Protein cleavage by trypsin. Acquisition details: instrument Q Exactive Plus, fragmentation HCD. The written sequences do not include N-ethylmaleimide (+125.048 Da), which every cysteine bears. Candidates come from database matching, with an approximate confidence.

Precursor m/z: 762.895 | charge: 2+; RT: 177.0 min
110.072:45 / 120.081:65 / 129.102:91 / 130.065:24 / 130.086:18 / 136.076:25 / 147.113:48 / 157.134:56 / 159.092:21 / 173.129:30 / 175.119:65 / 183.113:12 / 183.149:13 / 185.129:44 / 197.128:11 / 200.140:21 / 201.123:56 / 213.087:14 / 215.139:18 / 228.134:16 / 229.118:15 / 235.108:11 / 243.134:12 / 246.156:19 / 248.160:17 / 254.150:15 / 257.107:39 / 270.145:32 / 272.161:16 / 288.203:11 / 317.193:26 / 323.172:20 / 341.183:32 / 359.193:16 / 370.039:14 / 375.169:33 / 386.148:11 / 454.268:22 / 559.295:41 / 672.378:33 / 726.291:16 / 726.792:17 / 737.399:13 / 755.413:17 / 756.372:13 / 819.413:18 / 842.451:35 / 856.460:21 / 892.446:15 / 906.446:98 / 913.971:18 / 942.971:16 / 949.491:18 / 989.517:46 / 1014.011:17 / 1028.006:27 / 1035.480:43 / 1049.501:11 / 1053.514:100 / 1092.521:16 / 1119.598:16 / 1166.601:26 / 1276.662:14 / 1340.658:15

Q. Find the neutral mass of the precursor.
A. Multiplying (m/z − 1.00728) by 2 gives a neutral mass of 1523.775 Da.

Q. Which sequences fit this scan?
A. {"ALSSLFSM[Oxidation]LNQAAR": "99%"}

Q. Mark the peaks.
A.
  175.119 y1
  246.156 y2
  317.193 y3
  559.295 y5
  672.378 y6
  819.413 y7
  906.446 y8
  1053.514 y9
  1166.601 y10
  1340.658 y12
  185.129 b2
  272.161 b3
  359.193 b4
  755.413 y7-CH4SO
  842.451 y8-CH4SO
  989.517 y9-CH4SO
  1276.662 y12-CH4SO
  254.150 b3-H2O
  341.183 b4-H2O
  454.268 b5-H2O
  157.134 a2
  375.169 internal M[Oxidation]LN
  120.081 Imm-F

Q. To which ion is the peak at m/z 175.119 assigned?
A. The peak at m/z 175.119 comes from y1, that is, the last residue (R), charge 1+.

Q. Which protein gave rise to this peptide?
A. Dynein heavy chain, cytoplasmic (Dhc64C, P37276), residues 2439 to 2452.